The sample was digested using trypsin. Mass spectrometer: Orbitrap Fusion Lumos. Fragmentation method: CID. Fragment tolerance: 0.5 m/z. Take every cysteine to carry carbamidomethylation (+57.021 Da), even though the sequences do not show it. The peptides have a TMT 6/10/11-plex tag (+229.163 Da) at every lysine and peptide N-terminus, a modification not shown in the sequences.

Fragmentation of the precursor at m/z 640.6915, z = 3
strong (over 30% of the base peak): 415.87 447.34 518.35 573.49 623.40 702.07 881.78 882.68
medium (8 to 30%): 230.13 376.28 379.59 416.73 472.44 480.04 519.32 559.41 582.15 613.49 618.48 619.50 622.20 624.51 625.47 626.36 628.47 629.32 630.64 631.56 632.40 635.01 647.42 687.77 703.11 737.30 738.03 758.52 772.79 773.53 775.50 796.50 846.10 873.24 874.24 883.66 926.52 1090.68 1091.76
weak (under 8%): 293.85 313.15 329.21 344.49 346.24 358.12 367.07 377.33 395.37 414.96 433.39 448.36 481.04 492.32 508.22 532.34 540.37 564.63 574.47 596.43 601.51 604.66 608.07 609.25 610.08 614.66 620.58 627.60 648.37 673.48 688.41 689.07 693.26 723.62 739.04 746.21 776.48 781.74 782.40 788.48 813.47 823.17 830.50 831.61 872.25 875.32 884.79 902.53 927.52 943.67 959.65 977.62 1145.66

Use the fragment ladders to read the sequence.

The precursor has m/z 640.6915 and charge 3+, which gives a neutral mass of 1919.053 Da.

Here is the y series, read from the C-terminus and starting from water plus a proton (19.018):
y1 376.28: +357.26 = K(+229.16)
y2 447.34: +71.06 = A
y3 518.35: +71.01 = A
y4 647.42: +129.07 = E
y5 775.50: +128.08 = Q
y? 977.62: +202.12 = maybe A + M, or D + S, or T + T; order not shown
y? 1090.68: +113.06 = L/I
Remainder from the last y ion to MH+: 829.38 = a gap of unknown composition

b ladder from the N-terminus, baseline proton = 1.007:
b1 329.21: +328.20 = V with the terminal +229.16
b? 830.50: +501.29 = a gap of unknown composition
b? 943.67: +113.17 = L/I
b? 1145.66: +201.99 = maybe A + M, or D + S, or T + T; order not shown

So far the sequence reads V[501.29]L[201.99]QEAAK, with masses in place of the unread parts. L = Leu or Ile.

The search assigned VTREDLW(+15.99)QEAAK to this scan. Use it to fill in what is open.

TRED accounts for the 501.29 gap (calc. 501.218).
W(+15.99) accounts for the 201.99 gap (calc. 202.074).
The whole peptide comes to 1919.052 Da, against 1919.053 measured.

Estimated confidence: 0.90
Marked peaks:
  329.21 b1
  376.28 y1
  377.33 y1 M+1
  415.87 b5²⁺
  447.34 y2
  448.36 y2 M+1
  472.44 b6²⁺
  518.35 y3
  519.32 y3 M+1
  573.49 b7²⁺
  628.47 b8-H2O²⁺
  635.01 prec-H2O³⁺
  647.42 y4
  648.37 y4 M+1
  702.07 b9²⁺
  772.79 b11²⁺
  775.50 y5
  776.48 y5 M+1
  796.50 y11²⁺
  813.47 b5-NH3
  830.50 b5
  831.61 b5 M+1
  943.67 b6
  977.62 y6
  1090.68 y7
  1091.76 y7 M+1
  1145.66 b7